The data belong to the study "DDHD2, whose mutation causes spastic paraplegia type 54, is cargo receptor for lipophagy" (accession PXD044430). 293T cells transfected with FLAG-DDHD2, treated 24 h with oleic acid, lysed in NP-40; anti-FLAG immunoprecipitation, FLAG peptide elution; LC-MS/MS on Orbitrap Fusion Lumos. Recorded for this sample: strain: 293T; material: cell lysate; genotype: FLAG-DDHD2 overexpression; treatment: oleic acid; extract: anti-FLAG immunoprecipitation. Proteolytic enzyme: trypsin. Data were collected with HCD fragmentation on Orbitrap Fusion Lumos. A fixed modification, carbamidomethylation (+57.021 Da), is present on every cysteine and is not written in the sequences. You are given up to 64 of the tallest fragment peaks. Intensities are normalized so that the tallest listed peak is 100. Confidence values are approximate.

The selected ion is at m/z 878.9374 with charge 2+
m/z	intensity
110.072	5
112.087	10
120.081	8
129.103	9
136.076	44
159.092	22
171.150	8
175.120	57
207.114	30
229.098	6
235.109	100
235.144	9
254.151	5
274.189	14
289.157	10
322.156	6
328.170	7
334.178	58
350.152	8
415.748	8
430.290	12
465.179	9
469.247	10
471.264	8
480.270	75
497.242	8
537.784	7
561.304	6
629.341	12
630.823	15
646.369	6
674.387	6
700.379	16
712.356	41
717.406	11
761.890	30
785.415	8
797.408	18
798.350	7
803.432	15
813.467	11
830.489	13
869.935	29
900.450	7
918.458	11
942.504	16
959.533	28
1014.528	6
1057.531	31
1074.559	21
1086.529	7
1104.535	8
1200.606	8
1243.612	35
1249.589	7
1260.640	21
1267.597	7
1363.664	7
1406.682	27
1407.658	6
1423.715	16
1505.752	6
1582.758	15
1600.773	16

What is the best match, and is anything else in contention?
YAVYWDELASEVRR (confidence 0.99)

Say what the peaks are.
y1 = 175.120; y3 = 430.290; y5 = 646.369; y6 = 717.406; y7 = 830.489; y7++ = 415.748; y8 = 959.533; y8++ = 480.270; y9 = 1074.559; y9++ = 537.784; y10 = 1260.640; y10++ = 630.823; y11 = 1423.715; y11++ = 712.356; y12++ = 761.890; y13++ = 797.408; b2 = 235.109; b3 = 334.178; b4 = 497.242; b6 = 798.350; b13 = 1582.758; y5-NH3 = 629.341; y6-NH3 = 700.379; y7-NH3 = 813.467; y8-NH3 = 942.504; y8-H2O++ = 471.264; y9-NH3 = 1057.531; y10-NH3 = 1243.612; y11-NH3 = 1406.682; y12-NH3 = 1505.752; a2 = 207.114; a4 = 469.247; parent-H2O++ = 869.935; YW-CO internal = 322.156; YW internal = 350.152; YWD internal = 465.179; imm(R-NH3) = 112.087; imm(Y) = 136.076; imm(W) = 159.092

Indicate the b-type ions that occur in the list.
b2, b3, b4, b6 and b13.

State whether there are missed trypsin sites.
The chain stayed uncut after R13, which makes 1.

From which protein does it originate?
Triacylglycerol hydrolase DDHD2 (DDHD2, O94830), residues 99 to 112.